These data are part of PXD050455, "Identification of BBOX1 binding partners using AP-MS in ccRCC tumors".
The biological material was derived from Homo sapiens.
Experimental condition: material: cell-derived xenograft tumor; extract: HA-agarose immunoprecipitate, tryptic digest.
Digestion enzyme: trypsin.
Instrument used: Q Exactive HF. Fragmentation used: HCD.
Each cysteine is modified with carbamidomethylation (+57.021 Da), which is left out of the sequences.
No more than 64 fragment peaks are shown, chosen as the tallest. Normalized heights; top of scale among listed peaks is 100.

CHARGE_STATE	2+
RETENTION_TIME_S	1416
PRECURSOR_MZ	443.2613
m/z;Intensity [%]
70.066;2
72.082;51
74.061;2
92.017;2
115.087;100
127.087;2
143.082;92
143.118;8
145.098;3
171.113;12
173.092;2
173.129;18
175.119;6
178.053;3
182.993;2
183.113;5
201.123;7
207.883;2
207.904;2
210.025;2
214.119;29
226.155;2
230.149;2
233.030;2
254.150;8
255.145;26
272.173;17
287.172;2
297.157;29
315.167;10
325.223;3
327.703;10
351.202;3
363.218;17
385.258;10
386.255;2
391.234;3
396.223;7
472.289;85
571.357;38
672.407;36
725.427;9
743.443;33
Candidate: AALSATVPR [0.90]
PTMs: none
Formula: C38H68N12O12
Theoretical neutral mass: 884.5080 Da
Intensity explained: 68%
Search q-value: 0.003
Protein match: Epithelial sodium channel subunit delta (SCNN1D, P51172)
Protein positions: 336-344
Protein's organism: Homo sapiens
Neutral mass: 884.508 Da
Marked peaks: y1 (175.119), y2 (272.173), y4 (472.289), y7 (743.443), b2 (143.082), y2-NH3 (255.145), y7-H2O (725.427), y7-H2O++ (363.218), b5-H2O (396.223), a2 (115.087), int(AT-CO) (145.098), int(AT) (173.092), int(LS-CO) (173.129), int(LS-H2O) (183.113), int(LS) (201.123), imm. P (70.066), imm. V (72.082), imm. T (74.061)